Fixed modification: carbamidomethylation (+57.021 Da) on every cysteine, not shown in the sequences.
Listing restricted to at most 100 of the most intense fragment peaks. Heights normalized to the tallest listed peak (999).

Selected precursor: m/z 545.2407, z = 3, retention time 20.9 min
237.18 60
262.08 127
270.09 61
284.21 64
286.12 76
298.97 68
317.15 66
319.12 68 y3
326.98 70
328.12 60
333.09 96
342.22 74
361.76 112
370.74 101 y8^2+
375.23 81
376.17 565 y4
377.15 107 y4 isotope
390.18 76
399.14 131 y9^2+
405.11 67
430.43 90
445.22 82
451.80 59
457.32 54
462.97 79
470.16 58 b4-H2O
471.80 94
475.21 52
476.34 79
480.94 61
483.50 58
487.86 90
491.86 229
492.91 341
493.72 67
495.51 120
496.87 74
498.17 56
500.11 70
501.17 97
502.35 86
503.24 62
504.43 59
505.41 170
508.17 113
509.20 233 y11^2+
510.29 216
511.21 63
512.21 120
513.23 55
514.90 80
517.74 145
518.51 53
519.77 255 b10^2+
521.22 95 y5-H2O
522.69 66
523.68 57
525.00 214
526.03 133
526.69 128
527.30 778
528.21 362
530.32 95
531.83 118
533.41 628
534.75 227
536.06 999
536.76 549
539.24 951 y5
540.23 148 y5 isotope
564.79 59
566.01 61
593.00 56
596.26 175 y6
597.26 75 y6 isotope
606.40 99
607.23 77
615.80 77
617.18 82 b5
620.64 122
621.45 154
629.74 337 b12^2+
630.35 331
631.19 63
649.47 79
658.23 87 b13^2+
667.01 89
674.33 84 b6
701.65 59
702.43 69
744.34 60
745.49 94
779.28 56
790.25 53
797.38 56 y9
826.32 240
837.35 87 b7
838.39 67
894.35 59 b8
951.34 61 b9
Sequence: KTEEEGYGGSGYGSGR
How sure: confident
Formula: C67H100N20O28 | Monoisotopic mass: 1632.7016 Da | Mass error: -0.8 ppm | Intensity explained: 27% | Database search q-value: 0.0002 | Observed mass: 1632.700 Da | Order not fixed by the main ion series: K1-E5, S14-R16

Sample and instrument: The peptides result from digestion with trypsin. Spectra were acquired by CID fragmentation. Expect fragment mass errors of up to 0.5 m/z.